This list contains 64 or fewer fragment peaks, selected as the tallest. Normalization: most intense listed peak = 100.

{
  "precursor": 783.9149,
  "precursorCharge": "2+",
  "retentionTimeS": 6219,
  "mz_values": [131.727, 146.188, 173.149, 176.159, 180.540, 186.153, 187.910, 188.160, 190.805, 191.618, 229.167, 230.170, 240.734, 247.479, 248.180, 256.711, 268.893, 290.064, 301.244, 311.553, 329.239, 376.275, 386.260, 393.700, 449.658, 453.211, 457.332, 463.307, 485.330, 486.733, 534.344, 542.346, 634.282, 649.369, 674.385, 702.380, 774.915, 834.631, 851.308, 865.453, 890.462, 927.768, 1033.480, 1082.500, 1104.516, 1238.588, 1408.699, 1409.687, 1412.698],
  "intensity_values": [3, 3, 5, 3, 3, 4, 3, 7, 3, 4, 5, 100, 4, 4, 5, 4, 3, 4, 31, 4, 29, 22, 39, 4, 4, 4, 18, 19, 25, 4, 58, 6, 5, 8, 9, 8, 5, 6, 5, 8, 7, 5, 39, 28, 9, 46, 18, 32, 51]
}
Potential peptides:
  [+229.1629]-VGVGC[+57.0215]SEDASK[+229.1629] | high
Modified residues: a TMT 6/10/11-plex tag on the N-terminus, carbamidomethylation on C5 and a TMT 6/10/11-plex tag on K11 | Elemental formula: C59[13C]8H113N15[15N]2O23S | Mass error: +1.8 ppm | Explained intensity: 70% | Cleavages seen: 9 of 10 | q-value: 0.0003 | Protein match: Exonuclease 3'-5' domain-containing protein 2 (EXD2, Q9NVH0) | Position in protein: 164-174 | Measured neutral mass: 1565.815 Da | Stretches of unproven order: S6-E7
Peak identities:
tag ion: 230.170
a1: 301.244
b1: 329.239
y1: 376.275
b2: 386.260
a3: 457.332
y2: 463.307
b3: 485.330
y3: 534.344
b4: 542.346
y4: 649.369
a5: 674.385
b5: 702.380
p-H2O++: 774.915
y6: 865.453
b8: 1033.480
y8: 1082.500
b9: 1104.516
y10: 1238.588

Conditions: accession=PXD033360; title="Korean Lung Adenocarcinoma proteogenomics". The biological source of the sample is Homo sapiens. Experimental condition: material: lung tissue; clinical group: never-smoker lung adenocarcinoma without EGFR or ALK alteration; extract: tryptic peptides, high-pH reversed-phase fraction, global proteome; fraction: 11. Enzyme used for proteolysis: trypsin. Spectra were acquired by HCD fragmentation; the instrument was Q Exactive.